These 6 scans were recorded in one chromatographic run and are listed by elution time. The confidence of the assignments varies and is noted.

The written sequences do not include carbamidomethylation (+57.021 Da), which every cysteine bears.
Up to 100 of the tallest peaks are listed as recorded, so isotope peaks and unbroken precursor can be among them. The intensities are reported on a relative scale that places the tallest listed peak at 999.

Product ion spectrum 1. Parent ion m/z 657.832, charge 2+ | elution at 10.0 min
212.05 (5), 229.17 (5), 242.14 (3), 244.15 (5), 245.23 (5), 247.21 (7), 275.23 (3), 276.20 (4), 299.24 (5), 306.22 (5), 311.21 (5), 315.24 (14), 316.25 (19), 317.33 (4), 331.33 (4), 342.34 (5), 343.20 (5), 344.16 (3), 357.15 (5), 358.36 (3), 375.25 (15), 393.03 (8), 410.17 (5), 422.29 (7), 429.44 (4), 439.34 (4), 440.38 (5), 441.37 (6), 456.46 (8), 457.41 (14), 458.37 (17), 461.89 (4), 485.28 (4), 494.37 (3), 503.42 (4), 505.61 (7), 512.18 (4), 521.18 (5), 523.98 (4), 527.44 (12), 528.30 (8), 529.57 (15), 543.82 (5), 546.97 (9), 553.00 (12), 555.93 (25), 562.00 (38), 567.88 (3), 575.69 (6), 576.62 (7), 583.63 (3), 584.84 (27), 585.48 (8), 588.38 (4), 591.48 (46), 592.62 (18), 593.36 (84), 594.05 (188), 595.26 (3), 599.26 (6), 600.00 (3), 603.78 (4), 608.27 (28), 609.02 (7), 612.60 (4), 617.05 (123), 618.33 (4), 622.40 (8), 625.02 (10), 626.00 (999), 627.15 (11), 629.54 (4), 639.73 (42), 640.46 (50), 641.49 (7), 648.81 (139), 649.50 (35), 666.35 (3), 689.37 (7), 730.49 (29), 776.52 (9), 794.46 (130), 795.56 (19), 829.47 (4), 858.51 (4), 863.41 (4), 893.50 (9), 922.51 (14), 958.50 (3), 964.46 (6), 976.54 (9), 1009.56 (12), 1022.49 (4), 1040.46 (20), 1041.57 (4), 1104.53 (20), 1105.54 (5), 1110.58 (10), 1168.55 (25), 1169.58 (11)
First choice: GM[Oxidation]TSKPAGFM[Oxidation]KK - 0.98
Modifications: oxidation on M2 and oxidation on M10
Molecular formula: C56H95N15O17S2
Theoretical neutral mass: 1313.6472 Da
From protein: Small ribosomal subunit protein uS19 (RPS15, Q01855)
Location: 48-59
Labelled peaks: 648.81 is precursor-H2O^2, 794.46 is y7, 608.27 is y5-H2O, 584.84 is b11^2, 1168.55 is b11, 555.93 is y10^2, 795.56 is y7 M+1, 1169.58 is b11 M+1

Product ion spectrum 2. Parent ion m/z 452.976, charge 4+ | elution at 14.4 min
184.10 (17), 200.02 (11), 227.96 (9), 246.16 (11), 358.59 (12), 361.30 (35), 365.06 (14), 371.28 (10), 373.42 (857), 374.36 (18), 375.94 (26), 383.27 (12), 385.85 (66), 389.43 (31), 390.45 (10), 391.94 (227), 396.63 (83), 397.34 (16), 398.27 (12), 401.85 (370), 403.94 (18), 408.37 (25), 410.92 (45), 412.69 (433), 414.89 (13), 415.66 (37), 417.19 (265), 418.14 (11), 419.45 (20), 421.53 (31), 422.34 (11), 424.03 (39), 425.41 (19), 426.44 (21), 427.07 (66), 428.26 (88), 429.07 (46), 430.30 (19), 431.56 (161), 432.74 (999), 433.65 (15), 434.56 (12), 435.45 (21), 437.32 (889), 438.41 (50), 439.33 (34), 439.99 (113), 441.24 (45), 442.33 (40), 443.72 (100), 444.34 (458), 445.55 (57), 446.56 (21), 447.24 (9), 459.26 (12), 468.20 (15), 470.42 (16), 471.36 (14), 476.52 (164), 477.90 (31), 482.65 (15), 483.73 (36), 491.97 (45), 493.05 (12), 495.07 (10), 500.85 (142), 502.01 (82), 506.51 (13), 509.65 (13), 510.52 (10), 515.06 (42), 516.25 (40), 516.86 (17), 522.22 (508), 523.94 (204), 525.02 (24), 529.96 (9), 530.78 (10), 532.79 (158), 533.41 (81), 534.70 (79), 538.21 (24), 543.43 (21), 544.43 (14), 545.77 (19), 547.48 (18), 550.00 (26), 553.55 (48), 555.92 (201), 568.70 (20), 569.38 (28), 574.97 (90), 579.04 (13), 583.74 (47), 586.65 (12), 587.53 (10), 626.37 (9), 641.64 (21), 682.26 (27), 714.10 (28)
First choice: SGTHNM[Oxidation]YKEIRDVSR - 0.95
Modifications: oxidation on M6
Molecular formula: C74H121N25O26S
Theoretical neutral mass: 1807.8635 Da
From protein: Large ribosomal subunit protein eL20A (RPL20A, P0CX23)
Location: 85-99
Labelled peaks: 373.42 is y6^2, 522.22 is y12^3, 523.94 is b9-H2O^2, 555.92 is y13^3, 476.52 is y11^3 or y4, 532.79 is b9^2, 361.30 is y3

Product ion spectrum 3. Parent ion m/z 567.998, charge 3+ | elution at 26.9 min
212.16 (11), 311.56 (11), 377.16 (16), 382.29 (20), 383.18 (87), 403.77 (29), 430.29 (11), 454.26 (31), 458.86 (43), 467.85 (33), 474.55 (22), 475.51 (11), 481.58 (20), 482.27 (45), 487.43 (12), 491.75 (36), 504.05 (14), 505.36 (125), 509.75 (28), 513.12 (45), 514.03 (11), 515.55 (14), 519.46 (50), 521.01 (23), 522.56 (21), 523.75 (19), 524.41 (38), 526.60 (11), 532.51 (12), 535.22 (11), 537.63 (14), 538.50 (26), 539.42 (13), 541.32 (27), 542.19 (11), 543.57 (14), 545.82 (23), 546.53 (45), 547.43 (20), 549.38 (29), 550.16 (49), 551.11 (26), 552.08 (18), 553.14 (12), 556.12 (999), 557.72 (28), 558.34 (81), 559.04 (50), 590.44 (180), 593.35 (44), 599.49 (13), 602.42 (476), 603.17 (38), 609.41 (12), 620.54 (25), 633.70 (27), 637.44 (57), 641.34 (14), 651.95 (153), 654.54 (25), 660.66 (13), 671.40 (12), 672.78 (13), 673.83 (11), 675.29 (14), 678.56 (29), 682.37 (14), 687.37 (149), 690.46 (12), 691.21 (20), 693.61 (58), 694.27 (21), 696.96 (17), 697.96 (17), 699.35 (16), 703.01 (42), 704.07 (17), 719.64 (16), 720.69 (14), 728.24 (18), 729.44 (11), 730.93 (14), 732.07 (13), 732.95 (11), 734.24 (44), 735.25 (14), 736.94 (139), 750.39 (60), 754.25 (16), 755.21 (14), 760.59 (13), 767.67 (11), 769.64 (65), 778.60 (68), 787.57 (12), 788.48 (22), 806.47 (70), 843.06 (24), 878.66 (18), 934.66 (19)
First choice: QTVAVGVIKSVDKTEK - 0.99
Modifications: none
Molecular formula: C74H132N20O25
Theoretical neutral mass: 1700.9672 Da
From protein: Elongation factor 1-alpha (TEF1, P02994)
Location: 429-444
Labelled peaks: 556.12 is b6, 602.42 is y11^2, 590.44 is b12-H2O^2, 651.95 is y12^2, 687.37 is y13^2, 736.94 is y14^2, 505.36 is y4, 383.18 is y10^3 or b4-NH3, 806.47 is y7, 637.44 is b7-H2O, 482.27 is b5-NH3, 524.41 is y9^2, 467.85 is y8^2, 788.48 is y7-H2O, 382.29 is b4-H2O

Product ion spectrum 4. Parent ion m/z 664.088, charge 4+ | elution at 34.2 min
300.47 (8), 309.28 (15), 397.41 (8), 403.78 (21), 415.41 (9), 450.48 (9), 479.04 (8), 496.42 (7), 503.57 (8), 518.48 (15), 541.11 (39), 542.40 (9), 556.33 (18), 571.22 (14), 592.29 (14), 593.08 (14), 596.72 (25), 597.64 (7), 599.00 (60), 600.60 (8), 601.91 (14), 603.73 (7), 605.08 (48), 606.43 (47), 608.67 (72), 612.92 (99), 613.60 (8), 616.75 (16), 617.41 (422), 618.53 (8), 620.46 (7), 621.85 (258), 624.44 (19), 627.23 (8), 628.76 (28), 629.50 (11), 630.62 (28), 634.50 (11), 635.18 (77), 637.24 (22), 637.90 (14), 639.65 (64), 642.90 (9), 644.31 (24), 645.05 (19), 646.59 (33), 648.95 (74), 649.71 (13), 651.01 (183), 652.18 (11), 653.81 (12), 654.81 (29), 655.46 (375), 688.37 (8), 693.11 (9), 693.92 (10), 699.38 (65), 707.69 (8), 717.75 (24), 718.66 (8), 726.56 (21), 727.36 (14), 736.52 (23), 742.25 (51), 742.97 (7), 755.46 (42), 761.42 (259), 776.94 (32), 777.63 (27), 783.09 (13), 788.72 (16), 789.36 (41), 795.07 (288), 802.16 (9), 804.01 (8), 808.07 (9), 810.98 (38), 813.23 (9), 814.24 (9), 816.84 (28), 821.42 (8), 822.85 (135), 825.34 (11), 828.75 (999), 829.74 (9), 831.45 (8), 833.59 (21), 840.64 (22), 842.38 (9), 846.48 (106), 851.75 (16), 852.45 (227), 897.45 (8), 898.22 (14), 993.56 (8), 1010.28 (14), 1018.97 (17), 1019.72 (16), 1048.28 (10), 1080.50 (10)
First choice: VATTGEWDKLTQDKSFNDNSKIR - 0.99
Modifications: none
Molecular formula: C114H181N33O40
Theoretical neutral mass: 2652.3144 Da
From protein: Pyruvate decarboxylase isozyme 1 (PDC1, P06169)
Location: 512-534
Labelled peaks: 828.75 is y21^3, 617.41 is y5, 795.07 is y20^3, 761.42 is y19^3, 852.45 is y22^3, 846.48 is y7, 776.94 is y13^2, 833.59 is y14^2, 726.56 is y12^2, 618.53 is y5 M+1

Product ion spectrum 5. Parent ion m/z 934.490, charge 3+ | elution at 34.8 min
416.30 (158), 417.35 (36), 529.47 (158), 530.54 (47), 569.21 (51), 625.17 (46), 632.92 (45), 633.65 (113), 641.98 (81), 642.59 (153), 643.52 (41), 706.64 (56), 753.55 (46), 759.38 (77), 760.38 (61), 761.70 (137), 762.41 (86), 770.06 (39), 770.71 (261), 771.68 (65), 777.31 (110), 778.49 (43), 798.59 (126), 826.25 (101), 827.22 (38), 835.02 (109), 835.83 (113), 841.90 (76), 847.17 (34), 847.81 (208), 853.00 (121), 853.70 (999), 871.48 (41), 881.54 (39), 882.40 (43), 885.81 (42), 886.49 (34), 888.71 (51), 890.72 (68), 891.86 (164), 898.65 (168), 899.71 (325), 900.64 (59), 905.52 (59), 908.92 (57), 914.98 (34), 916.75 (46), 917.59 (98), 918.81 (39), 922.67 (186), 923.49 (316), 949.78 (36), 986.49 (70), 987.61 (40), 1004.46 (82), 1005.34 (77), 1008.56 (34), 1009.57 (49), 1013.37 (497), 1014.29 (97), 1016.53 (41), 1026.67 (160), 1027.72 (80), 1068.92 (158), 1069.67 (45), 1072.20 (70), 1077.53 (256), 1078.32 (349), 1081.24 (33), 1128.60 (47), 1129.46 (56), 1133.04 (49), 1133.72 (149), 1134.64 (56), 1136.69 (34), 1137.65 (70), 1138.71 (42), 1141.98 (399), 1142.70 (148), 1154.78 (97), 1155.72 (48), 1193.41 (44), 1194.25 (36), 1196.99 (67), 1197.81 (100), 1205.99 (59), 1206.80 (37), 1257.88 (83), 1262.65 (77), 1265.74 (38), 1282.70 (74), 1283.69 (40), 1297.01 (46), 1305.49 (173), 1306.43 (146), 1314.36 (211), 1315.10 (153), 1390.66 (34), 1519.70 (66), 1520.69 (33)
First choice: [Acetyl]-SDFQKEKVEEQEQQQQQIIKIR - 0.80; alternatively SDFQK[Acetyl]EKVEEQEQQQQQIIKIR - 0.15
The fragments leave the site open.
From protein: Small ribosomal subunit protein uS10 (RPS20, P38701)
Location: 2-23
Labelled peaks for the leading candidate: 1013.37 is y16^2, 1141.98 is y18^2, 899.71 is y14^2, 770.71 is y6 or y12^2, 1077.53 is y17^2, 1314.36 is b21^2, 1305.49 is b21-H2O^2, 898.65 is y7, 891.86 is y21^3, 1026.67 is y8, 529.47 is y4, 416.30 is y3, 642.59 is y5, 1133.72 is b9, 761.70 is y18^3 or y12-H2O^2, 777.31 is b6, 835.02 is y13^2, 826.25 is y13-H2O^2, 1154.78 is y9, 1257.88 is b20^2, 641.98 is y10^2, 1027.72 is y8 M+1, 1262.65 is b10, 759.38 is b6-H2O, 1282.70 is y10, 1519.70 is b12, 905.52 is b7, 1134.64 is b9 M+1, 706.64 is y11^2, 1155.72 is y9 M+1, 530.54 is y4 M+1, 778.49 is b6 M+1, 643.52 is y5 M+1, 1016.53 is b16^2, 1283.69 is y10 M+1, 417.35 is y3 M+1, 1390.66 is b11, 1520.69 is b12 M+1

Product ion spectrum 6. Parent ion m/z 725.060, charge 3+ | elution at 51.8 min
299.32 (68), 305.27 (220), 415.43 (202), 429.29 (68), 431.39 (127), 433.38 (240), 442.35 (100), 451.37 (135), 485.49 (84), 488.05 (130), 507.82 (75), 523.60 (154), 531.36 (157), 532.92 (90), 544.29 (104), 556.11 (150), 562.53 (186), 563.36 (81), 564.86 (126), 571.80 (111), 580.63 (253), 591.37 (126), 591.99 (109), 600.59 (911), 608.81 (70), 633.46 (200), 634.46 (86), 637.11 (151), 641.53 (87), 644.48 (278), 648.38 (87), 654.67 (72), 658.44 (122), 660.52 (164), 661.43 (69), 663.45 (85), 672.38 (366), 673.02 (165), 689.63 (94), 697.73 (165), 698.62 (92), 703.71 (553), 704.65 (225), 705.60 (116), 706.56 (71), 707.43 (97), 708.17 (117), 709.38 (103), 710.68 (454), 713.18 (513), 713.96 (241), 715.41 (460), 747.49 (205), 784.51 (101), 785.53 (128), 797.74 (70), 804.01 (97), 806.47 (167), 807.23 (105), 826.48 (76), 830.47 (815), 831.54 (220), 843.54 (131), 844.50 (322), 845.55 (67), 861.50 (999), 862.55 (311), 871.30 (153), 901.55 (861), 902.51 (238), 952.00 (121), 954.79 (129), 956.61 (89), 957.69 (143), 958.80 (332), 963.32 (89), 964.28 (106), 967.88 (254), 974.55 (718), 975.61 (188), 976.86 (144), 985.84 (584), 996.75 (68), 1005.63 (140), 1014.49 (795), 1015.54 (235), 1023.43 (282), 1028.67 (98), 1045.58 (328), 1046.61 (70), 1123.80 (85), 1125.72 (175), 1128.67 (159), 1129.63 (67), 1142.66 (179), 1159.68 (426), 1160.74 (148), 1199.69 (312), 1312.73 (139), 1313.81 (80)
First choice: TRSSVLADALNAINNAEKTGK - 0.99
Modifications: none
Molecular formula: C90H157N29O33
Theoretical neutral mass: 2172.1499 Da
Labelled peaks: 861.50 is y8, 600.59 is b12^2, 901.55 is b9, 830.47 is b8, 1014.49 is b20^2 or b10, 974.55 is y9, 985.84 is b19^2, 715.41 is b7, 1159.68 is y11, 672.38 is y13^2, 958.80 is y19^2, 1045.58 is y10, 844.50 is y8-NH3, 1199.69 is b12, 862.55 is y8 M+1, 644.48 is b6, 580.63 is y11^2, 433.38 is y4, 902.51 is b9 M+1, 305.27 is y3, 831.54 is b8 M+1, 747.49 is y7, 633.46 is y6, 975.61 is y9 M+1, 1142.66 is y11-NH3, 806.47 is b16^2, 1128.67 is b11, 531.36 is b5, 523.60 is y10^2, 637.11 is y12^2, 1160.74 is y11 M+1, 1312.73 is b13, 451.37 is b9^2, 431.39 is y8^2, 564.86 is b11^2, 956.61 is y9-H2O, 634.46 is y6 M+1, 1313.81 is b13 M+1, 507.82 is b10^2, 1046.61 is y10 M+1, 845.55 is y8-NH3 M+1, 1129.63 is b11 M+1

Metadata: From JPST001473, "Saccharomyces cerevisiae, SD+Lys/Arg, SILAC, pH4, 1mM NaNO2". Species sampled: Saccharomyces cerevisiae. Recorded for this sample: material: whole cells; medium: SD medium pH 4.0 with arginine and lysine; time: 1 h; extract: SDS-PAGE gel slice, trypsin digest; silac mix: light untreated control and heavy 1 mM NaNO2. Digestion was done with trypsin. The peptide ions were fragmented by CID; the mass spectrometer was LTQ Orbitrap. Fragment masses are of low resolution, good to about 0.5 m/z.